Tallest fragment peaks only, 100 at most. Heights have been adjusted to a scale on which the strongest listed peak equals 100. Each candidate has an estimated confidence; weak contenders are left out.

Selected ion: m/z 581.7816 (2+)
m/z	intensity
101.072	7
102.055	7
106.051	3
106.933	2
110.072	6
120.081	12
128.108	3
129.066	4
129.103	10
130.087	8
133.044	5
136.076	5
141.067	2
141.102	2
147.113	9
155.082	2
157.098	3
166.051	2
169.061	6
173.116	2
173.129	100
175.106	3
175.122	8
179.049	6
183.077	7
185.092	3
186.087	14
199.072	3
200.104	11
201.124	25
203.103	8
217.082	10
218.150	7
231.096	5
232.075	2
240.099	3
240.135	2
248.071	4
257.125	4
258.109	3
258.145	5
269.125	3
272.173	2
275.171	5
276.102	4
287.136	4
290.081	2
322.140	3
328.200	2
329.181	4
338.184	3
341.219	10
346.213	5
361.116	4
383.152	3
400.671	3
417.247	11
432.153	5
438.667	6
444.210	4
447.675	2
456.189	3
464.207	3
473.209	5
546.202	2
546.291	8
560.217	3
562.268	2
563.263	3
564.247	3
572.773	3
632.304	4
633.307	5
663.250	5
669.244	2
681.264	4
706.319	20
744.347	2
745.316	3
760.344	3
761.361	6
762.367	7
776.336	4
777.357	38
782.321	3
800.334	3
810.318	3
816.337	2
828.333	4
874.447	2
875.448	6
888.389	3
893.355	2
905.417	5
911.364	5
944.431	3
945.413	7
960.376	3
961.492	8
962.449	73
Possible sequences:
#1 SIGQAC[Carbamidomethyl]EAQAK, probability 0.99
Modified residues: carbamidomethylation on C6
Elemental formula: C46H79N15O18S
Theoretical neutral mass: 1161.5448 Da
Bonds covered: 9 of 10
Observed mass: 1161.549 Da
What each peak is:
imm Q	101.072
imm E	102.055
y1-H2O	129.103
y1-NH3	130.087
imm C(cam)	133.044
y1	147.113
a2	173.129
GQ internal	186.087
QA internal	200.104
b2	201.124
y2	218.150
AC[Carbamidomethyl] internal	232.075
b3-H2O	240.135
GQA internal	257.125
b3	258.145
C[Carbamidomethyl]E internal	290.081
y3-H2O	328.200
y3-NH3	329.181
y3	346.213
AC[Carbamidomethyl]E internal	361.116
y4	417.247
AC[Carbamidomethyl]EA internal	432.153
y8-H2O++	444.210
y9-NH3++	473.209
y5	546.291
parent-H2O++	572.773
y6	706.319
y7	777.357
b8-NH3	800.334
y8-NH3	888.389
y8	905.417
y9-H2O	944.431
b9	945.413

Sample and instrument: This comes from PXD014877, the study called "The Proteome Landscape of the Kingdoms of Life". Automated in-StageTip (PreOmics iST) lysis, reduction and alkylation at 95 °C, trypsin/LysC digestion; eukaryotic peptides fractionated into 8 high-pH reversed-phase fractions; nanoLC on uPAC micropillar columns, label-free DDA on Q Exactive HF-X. Digested with trypsin. Fragmentation was carried out by HCD.